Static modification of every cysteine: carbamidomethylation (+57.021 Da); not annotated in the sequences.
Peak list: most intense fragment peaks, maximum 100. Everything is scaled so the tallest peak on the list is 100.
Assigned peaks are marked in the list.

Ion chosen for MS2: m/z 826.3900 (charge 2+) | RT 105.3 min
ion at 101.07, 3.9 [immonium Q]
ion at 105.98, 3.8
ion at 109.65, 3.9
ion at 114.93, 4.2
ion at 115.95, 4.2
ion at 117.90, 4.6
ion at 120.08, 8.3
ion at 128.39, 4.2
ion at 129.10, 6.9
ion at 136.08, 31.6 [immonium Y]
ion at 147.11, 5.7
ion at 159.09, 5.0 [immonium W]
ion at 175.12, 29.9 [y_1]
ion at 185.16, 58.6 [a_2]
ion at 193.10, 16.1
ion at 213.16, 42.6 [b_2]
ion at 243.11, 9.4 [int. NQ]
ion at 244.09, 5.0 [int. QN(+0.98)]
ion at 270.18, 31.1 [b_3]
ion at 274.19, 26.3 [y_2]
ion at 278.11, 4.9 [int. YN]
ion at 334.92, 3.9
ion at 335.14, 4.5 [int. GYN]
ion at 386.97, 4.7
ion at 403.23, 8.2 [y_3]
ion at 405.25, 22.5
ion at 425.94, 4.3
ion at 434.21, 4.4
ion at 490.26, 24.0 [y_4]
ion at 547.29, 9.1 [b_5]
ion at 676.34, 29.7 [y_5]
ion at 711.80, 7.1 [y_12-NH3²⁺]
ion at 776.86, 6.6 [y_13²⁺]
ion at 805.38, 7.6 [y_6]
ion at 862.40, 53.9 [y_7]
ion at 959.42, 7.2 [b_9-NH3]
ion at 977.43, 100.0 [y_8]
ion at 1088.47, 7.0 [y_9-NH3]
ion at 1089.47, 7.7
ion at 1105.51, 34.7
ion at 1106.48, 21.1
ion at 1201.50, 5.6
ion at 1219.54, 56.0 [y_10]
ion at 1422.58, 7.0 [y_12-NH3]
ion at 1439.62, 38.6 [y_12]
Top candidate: VLGYNQN(+0.98)GEWSEVR (0.99)
Molecular formula: C72H106N20O25
Calculated mass: 1650.7638 Da
Precursor mass error: +1.0 ppm
Species: Homo sapiens
Measured neutral mass: 1650.765 Da

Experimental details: Sample: Homo sapiens. Conditions of this sample: material: cell line. Protease: trypsin. Fragmentation | HCD.